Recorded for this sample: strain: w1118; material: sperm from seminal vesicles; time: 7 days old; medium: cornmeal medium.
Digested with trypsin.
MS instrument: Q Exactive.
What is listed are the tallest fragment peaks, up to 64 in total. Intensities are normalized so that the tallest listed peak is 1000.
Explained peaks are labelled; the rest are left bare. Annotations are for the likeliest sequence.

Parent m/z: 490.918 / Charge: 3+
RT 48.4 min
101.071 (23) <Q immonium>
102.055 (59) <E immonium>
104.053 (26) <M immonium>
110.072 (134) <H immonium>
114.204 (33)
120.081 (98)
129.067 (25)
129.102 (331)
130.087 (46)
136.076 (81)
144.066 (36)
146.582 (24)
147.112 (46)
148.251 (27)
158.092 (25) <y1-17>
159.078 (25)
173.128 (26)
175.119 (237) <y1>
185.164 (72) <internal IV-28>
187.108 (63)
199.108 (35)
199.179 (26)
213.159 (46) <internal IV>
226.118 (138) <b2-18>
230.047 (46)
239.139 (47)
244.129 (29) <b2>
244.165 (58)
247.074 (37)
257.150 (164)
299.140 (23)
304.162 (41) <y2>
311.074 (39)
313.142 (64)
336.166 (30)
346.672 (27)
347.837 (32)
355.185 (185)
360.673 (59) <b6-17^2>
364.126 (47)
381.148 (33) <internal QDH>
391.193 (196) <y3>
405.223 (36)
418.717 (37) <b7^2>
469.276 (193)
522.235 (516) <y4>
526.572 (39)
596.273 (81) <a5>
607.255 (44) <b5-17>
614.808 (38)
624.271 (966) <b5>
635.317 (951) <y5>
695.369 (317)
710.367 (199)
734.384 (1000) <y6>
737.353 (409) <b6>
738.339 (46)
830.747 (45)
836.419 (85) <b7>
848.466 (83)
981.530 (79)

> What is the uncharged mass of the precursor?
M = (m/z − 1.00728) × 3 = 1469.732 Da.

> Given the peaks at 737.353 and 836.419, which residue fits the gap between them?
Here the gap is 99.066, a match for valine (V) with its residue mass of 99.068.

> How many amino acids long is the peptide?
It contains 12 residues.

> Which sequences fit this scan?
DKQDHIVIMSER (99%)